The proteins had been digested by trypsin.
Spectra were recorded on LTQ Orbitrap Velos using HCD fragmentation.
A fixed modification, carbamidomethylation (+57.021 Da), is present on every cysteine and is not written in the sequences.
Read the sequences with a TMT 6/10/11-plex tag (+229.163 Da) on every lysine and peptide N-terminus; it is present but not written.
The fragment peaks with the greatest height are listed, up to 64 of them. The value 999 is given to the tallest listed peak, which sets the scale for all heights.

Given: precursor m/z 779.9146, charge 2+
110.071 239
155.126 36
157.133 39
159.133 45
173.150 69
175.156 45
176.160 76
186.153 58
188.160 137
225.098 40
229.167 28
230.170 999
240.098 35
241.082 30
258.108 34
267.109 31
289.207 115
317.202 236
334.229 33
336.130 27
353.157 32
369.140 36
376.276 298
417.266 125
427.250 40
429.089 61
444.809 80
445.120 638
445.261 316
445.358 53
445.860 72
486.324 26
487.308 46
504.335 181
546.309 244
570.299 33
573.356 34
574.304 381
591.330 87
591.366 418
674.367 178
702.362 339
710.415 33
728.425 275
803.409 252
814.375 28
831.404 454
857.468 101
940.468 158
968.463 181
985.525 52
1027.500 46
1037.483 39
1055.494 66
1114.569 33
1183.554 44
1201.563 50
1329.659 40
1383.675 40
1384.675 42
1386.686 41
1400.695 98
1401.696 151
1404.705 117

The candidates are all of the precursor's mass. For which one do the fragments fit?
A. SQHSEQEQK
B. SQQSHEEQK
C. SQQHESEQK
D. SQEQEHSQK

D: SQEQEHSQK. How many b and y ions match? 7 for A, 7 for B, 7 for C and 15 for D.

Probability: 99%
Peak annotations: 110.071: H immonium, 225.098: int HS, 230.170: whole tag, 240.098: int QE-H2O, 258.108: int QE, 267.109: int EH, 289.207: a1, 317.202: b1, 353.157: int HSQ, 376.276: y1, 417.266: a2, 427.250: b2-H2O, 445.261: b2, 486.324: y2-H2O, 487.308: y2-NH3, 504.335: y2, 546.309: a3, 573.356: y3-H2O, 574.304: b3, 591.366: y3, 674.367: a4, 702.362: b4, 710.415: y4-H2O, 728.425: y4, 803.409: a5, 814.375: b5-NH3, 831.404: b5, 857.468: y5, 940.468: a6, 968.463: b6, 985.525: y6, 1027.500: a7, 1037.483: b7-H2O, 1055.494: b7, 1114.569: y7, 1183.554: b8